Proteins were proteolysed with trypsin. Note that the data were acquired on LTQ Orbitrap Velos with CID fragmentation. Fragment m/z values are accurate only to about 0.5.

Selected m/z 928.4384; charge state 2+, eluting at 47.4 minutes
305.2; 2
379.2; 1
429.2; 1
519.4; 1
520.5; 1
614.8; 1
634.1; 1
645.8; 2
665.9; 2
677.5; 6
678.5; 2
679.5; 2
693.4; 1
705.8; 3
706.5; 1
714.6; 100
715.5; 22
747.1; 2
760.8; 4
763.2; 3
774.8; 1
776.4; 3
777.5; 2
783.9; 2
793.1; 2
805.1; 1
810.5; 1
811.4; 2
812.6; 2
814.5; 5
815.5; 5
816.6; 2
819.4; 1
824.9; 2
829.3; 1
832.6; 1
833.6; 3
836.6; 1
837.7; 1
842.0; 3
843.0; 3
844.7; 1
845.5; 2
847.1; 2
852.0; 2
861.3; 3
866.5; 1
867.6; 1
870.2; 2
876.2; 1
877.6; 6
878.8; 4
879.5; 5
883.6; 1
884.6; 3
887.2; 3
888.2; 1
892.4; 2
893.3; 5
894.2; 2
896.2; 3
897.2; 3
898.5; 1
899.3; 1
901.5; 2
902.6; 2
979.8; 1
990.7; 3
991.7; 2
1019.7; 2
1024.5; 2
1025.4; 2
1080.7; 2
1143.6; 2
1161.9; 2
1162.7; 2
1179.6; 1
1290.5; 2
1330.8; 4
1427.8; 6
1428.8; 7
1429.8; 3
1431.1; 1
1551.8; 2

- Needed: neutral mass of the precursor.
  First m/z − 1.00728, then × 2: 1854.862 Da.

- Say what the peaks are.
  714.6 y13 2+; 877.6 y9; 677.5 y7; 1427.8 y13; 878.8 y9 iso1; 1330.8 y12; 776.4 y8; 990.7 y10; 665.9 y12 2+; 678.5 y7 iso1; 777.5 y8 iso1

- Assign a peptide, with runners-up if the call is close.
  - ALDEPPY(ph)LTVGTDVSAK (0.99)

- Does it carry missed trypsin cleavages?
  No, none.

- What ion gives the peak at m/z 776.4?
  m/z 776.4: y8, the last 8 residues (VGTDVSAK), charge 1+.

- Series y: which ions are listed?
  y7, y8, y9, y10, y12 and y13.